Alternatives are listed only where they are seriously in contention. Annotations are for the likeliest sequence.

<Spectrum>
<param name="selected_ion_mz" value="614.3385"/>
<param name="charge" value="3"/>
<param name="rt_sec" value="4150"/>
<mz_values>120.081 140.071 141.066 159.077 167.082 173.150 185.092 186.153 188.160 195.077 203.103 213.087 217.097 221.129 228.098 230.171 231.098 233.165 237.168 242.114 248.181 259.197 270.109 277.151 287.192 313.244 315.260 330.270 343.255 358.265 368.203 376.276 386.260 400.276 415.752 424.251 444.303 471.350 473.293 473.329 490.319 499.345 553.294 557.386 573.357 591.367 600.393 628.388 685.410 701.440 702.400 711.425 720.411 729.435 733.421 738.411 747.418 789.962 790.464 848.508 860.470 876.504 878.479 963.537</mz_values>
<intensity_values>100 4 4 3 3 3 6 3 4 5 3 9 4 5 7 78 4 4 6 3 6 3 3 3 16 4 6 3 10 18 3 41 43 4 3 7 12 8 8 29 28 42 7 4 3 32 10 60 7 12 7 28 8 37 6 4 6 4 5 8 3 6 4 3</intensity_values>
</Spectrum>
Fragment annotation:
| m/z | ion |
|---|---|
| 376.276 | y_1 +K[TMT6plex] |
| 490.319 | y_2 +N |
| 591.367 | y_3 +T |
| 720.411 | y_4 +E |
| 878.479 | y_6 +GT |
| 287.192 | b_1 +[TMT6plex]-G |
| 386.260 | b_2 +V |
| 499.345 | b_3 +L |
| 628.388 | b_4 +E |
| 729.435 | b_5 +T |
| 876.504 | b_6 +F |
| 963.537 | b_7 +S |
| 473.293 | y_2-NH3 |
| 573.357 | y_3-H2O |
| 702.400 | y_4-H2O |
| 860.470 | y_6-H2O |
| 711.425 | b_5-H2O |
| 259.197 | a_1 |
| 358.265 | a_2 |
| 471.350 | a_3 |
| 600.393 | a_4 |
| 701.440 | a_5 |
| 848.508 | a_6 |
| 141.066 | int GT-H2O |
| 159.077 | int GT |
| 203.103 | int ET-CO |
| 213.087 | int ET-H2O |
| 231.098 | int ET |
| 120.081 | immonium F |
| 230.171 | tag ion |
Candidate peptides:
1) [TMT6plex]-GVLETFSGTETNK[TMT6plex]	0.99
Calculated mass: 1839.9984 Da
Share of listed intensity explained: 76%
Cleavages seen: 11 of 12
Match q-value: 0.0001
Taxon: Mus musculus
Neutral mass: 1839.994 Da
Order not fixed by the main ion series: G8-T9

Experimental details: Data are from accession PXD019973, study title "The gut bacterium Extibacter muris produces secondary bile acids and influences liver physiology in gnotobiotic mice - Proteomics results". Biological source: Mus musculus. Protease used: trypsin. Note that the instrument was Q Exactive HF.